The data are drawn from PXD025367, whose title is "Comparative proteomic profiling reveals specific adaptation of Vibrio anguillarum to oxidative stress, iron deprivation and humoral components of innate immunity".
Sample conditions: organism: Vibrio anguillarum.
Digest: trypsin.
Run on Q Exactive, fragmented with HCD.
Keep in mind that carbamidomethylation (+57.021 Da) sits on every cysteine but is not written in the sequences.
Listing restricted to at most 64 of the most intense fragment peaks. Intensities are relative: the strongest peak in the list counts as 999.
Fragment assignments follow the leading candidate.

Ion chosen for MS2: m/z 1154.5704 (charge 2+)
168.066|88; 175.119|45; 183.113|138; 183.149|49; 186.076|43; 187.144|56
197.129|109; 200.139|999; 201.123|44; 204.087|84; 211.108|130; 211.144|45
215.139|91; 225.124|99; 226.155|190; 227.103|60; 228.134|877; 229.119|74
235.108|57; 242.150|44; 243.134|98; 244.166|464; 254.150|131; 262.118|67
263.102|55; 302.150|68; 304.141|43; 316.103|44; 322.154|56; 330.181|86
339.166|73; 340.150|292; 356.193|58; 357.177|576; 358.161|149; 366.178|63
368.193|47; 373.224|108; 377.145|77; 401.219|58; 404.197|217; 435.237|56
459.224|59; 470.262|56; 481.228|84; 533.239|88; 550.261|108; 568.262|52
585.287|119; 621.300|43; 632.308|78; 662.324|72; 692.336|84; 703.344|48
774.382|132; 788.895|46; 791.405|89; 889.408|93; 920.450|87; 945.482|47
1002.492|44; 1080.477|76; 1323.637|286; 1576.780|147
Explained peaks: 244.166 = y2 | 404.197 = y3 | 533.239 = y4 | 632.308 = y5 | 703.344 = y6 | 774.382 = y7 | 889.408 = y8 | 1002.492 = y9 | 1323.637 = y12 | 662.324 = y12 2+ | 1576.780 = y15 | 788.895 = y15 2+ | 228.134 = b2 | 357.177 = b3 | 470.262 = b4 | 585.287 = b5 | 226.155 = y2-H2O | 211.108 = b2-NH3 | 339.166 = b3-H2O | 340.150 = b3-NH3 | 568.262 = b5-NH3 | 200.139 = a2 | 197.129 = int(VP) | 201.123 = int(LD-CO) | 215.139 = int(IQ(+0.98)-CO) | 229.119 = int(LD) | 235.108 = int(DF-CO) | 242.150 = int(AAV) | 243.134 = int(IQ(+0.98)) | 254.150 = int(PGV) | 263.102 = int(DF) | 302.150 = int(FPG) | 304.141 = int(PSH-H2O) | 322.154 = int(PSH) | 358.161 = int(Q(+0.98)LD) | 366.178 = int(HLD) | 401.219 = int(FPGV) | 435.237 = int(PSHL) | 550.261 = int(PSHLD) | 621.300 = int(PSHLDA)
Leading candidate: NIQ(+0.98)LDFPGVPSHLDAAVECPK (confidence 0.95)
Formula: C102H158N26O33S; Intensity explained: 79%; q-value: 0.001; Measured neutral mass: 2307.126 Da